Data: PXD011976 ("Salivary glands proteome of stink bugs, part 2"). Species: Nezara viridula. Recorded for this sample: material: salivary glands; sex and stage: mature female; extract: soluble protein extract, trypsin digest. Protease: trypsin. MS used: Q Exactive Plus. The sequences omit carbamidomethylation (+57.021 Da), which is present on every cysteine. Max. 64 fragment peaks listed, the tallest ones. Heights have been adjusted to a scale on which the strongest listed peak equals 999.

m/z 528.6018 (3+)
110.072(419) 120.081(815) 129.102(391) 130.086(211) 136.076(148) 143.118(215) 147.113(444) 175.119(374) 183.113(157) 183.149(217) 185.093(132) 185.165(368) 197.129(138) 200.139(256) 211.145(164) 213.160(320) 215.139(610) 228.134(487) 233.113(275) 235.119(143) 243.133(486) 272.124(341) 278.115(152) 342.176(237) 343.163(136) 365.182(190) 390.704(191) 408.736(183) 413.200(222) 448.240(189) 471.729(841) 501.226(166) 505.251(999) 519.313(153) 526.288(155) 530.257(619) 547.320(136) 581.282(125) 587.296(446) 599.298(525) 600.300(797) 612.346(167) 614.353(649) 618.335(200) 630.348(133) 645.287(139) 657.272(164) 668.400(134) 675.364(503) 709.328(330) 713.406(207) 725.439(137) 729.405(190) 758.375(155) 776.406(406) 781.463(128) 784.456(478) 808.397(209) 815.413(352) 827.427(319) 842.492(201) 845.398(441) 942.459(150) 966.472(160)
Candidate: LEGGHSGAVTGLGWSR
Estimated probability: 90%
Calculated mass: 1582.7852 Da | Precursor mass error: -1.0 ppm | Matched intensity: 27% | Backbone bonds with an ion: 7 of 15 | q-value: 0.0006 | Source protein: WD repeat-containing protein 43 (NEZAVI_LOCUS6010, A0A9P0H5G8) | Residues: 108-123 | Organism: Nezara viridula | Neutral mass: 1582.784 Da | Order not shown by the fragments: L1-E2, G3-A8, G13-S15
Assigned peaks:
| m/z | ion |
|---|---|
| 175.119 | y1 |
| 505.251 | y4 |
| 618.335 | y5 |
| 675.364 | y6 |
| 776.406 | y7 |
| 243.133 | b2 |
| 709.328 | b8 |
| 808.397 | b9 |
| 966.472 | b11 |
| 215.139 | a2 |
| 228.134 | internal GAV |
| 110.072 | imm. H |